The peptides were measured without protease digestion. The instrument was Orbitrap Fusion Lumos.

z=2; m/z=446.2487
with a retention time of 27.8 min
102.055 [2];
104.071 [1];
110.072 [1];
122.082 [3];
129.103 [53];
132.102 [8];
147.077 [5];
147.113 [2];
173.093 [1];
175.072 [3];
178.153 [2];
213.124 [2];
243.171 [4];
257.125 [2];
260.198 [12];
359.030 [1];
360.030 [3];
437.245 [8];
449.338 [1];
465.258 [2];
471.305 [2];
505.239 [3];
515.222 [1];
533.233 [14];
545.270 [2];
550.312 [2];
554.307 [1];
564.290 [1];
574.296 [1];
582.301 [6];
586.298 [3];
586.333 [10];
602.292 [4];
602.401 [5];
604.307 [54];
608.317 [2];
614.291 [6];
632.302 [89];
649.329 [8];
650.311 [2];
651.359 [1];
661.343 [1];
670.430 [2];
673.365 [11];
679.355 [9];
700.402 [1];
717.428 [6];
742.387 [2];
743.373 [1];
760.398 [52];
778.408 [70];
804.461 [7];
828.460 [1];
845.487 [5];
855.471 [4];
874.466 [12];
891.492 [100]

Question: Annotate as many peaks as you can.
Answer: {"132.102": "y1 +I", "260.198": "y2 +K", "602.401": "y5 +RSV", "717.428": "y6 +D", "804.461": "y7 +S", "175.072": "b2 +SS", "533.233": "b5 +DRS", "632.302": "b6 +V", "760.398": "b7 +K", "243.171": "y2-NH3", "700.402": "y6-NH3", "515.222": "b5-H2O", "614.291": "b6-H2O", "742.387": "b7-H2O", "743.373": "b7-NH3", "147.077": "a2", "505.239": "a5", "604.307": "a6", "437.245": "precursor-H2O 2+", "891.492": "precursor", "471.305": "int(RSVK)"}

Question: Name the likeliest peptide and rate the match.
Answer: SSDRSVKI
Confidence: confident, 99%

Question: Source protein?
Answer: Protein SEC13 homolog (SEC13, P55735), residues 32 to 39.